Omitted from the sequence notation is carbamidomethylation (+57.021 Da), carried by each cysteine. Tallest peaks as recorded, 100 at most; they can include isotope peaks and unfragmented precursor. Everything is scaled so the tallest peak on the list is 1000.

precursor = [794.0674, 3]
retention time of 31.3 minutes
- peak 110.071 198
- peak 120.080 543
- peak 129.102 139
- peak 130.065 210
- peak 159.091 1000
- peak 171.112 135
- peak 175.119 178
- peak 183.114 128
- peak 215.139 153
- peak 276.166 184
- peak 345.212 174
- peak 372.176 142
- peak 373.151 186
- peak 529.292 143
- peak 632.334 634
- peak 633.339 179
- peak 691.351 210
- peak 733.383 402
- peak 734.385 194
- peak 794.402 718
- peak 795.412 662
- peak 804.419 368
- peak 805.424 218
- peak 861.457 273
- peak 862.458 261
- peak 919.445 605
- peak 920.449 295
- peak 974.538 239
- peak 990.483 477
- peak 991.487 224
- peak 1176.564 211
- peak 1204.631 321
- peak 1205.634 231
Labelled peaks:
- 175.119: y1+
- 276.166: y2+
- 632.334: y6+
- 733.383: y7+
- 804.419: y8+
- 919.445: y9+
- 990.483: y10+
- 1176.564: y11+
- 691.351: b7+
- 861.457: b9+
- 974.538: b10+
- 1204.631: b12+
- 529.292: b11-H2O++
- 171.112: GL internal
- 215.139: IT internal
- 373.151: WAD internal
- 110.071: H immonium
- 159.091: W immonium
- 633.339: y6+ isotope
- 734.385: y7+ isotope
- 805.424: y8+ isotope
- 862.458: b9+ isotope
- 920.449: y9+ isotope
- 991.487: y10+ isotope
- 1205.634: b12+ isotope
Top candidate: NSGHPVVGLITEWADATGAVETR - 99%
Mods: none
Calculated mass: 2379.1819 Da
Share of listed intensity explained: 73%
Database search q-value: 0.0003

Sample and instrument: Cleavage enzyme: trypsin. Measurements were performed with Orbitrap Astral as the instrument.